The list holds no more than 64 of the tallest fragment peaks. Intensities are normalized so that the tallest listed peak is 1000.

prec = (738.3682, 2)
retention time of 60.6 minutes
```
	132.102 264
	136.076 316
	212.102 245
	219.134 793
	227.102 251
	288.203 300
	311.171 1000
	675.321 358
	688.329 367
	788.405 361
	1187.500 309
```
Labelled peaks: y1+ +L (132.10); y2+ +S (219.13); y6+ (675.32); y7+ +L (788.41); b6+ (688.33); int. PN (212.10); int. PE (227.10); int. PNV (311.17); immonium Y (136.08)
Candidate: YVDPNVLPETESL, probable
PTMs: none; Precursor mass error: +1.8 ppm; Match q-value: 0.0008; Protein: Phosphoglycerate mutase 1 (GPM1, P00950); Organism: Saccharomyces cerevisiae; Termini: one end was not made by the enzyme

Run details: Sample origin: Saccharomyces cerevisiae. The study tests whether N-terminal acetyltransferases NatA, NatB and NatC bind translating ribosomes that make specific sets of proteins, especially mitochondrial precursors for NatC. Protein A-tagged catalytic subunits (Ard1p, Nat3p, Mak3p) were immunoprecipitated by selective translating ribosome affinity purification, with an untagged strain as control. Co-purified proteins were identified by label-free LC-MS/MS in two independent experiments. Experimental condition: strain: BY4741; material: cells; genotype: ARD1-protein A tagged; treatment: bait Ard1p (NatA); extract: IgG affinity purification of translating ribosomes (sel-TRAP). Digested with trypsin. Instrument: Q Exactive, HCD.